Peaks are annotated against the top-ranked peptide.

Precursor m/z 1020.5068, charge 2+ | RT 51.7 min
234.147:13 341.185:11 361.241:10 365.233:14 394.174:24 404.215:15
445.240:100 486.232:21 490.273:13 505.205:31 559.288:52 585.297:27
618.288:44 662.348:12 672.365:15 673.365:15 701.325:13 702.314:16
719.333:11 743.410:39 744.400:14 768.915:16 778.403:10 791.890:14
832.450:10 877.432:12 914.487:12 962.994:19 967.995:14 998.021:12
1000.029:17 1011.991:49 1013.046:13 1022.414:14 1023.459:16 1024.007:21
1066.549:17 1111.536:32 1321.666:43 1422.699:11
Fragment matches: y2+ = 234.147, y4+ = 445.240, y5+ = 559.288, y6+ = 672.365, y7+ = 743.410, y10+ = 1111.536, y12+ = 1321.666, y13+ = 1422.699, y17++ = 962.994, b4+ = 505.205, b5+ = 618.288, b6+ = 719.333, b9+ = 1066.549, b6-H2O+ = 701.325, b6-NH3+ = 702.314, parent-NH3++ = 1011.991
Assignment: DNFQITPIHC[Carbamidomethyl]AAINPNSK
Probability: 99%
Mods: carbamidomethylation on C10; Formula: C88H138N26O28S; Bonds covered: 11 of 17; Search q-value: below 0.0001; Observed mass: 2038.999 Da; Order not fixed by the main ion series: N2-Q4, P7-I8, C10-A11, P15-N16, S17-K18

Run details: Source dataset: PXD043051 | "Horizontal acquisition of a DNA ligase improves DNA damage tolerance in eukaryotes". Material from Adineta vaga was analysed. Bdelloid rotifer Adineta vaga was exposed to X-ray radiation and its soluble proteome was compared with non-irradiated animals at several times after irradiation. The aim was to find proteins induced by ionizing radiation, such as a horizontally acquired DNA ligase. Sample conditions: material: whole animal soluble protein extract. Enzymatic digestion was performed using trypsin. Measured on timsTOF Pro.